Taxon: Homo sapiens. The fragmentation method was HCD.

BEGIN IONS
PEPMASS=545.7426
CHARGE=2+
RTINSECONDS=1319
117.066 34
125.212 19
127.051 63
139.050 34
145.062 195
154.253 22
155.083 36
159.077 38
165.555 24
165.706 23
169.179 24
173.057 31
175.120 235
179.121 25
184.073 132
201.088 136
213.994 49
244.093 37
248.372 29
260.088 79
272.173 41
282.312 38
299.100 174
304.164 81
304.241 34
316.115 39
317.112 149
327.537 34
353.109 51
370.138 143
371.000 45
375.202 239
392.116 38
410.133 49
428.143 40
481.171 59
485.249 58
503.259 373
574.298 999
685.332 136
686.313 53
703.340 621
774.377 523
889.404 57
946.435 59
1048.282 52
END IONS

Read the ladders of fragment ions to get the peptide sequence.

The precursor is at m/z 545.7426, its charge is 2+, and its neutral mass is 1089.471 Da.

y series, C-terminal end first, starting from the mass of water plus a proton (19.018):
y1 175.120: +156.102 = R
y2 304.164: +129.044 = E
y3 375.202: +71.038 = A
y4 503.259: +128.057 = Q
y5 574.298: +71.039 = A
y6 703.340: +129.042 = E
y7 774.377: +71.037 = A
y8 889.404: +115.027 = D
y9 946.435: +57.031 = G
MH+ - last y ion: 144.04 = a gap that could be G + S

From a start of one proton (1.007), the b ions read from the N-terminal end:
b2 145.062: +144.055 = a gap that could be G + S
b4 317.112: +172.050 = a gap that could be D + G

These singly charged ions give only part of the sequence: [144.055 Da]GDAEAQAER.

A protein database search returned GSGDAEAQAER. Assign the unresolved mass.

The gap of 144.055 is GS, calculated 144.053.
Whole peptide: calculated 1089.469 Da, measured 1089.471.

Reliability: near certain
Fragment assignments:
- 117.066: a2
- 127.051: b2-H2O
- 145.062: b2
- 173.057: int(GD)
- 175.120: y1
- 184.073: b3-H2O
- 201.088: int(AE)
- 244.093: int(GDA)
- 260.088: int(SGD)
- 299.100: b4-H2O
- 304.164: y2
- 316.115: int(DAE)
- 317.112: b4
- 370.138: b5-H2O
- 375.202: y3
- 485.249: y4-H2O
- 503.259: y4
- 574.298: y5
- 685.332: y6-H2O
- 686.313: y6-NH3
- 703.340: y6
- 774.377: y7
- 889.404: y8
- 946.435: y9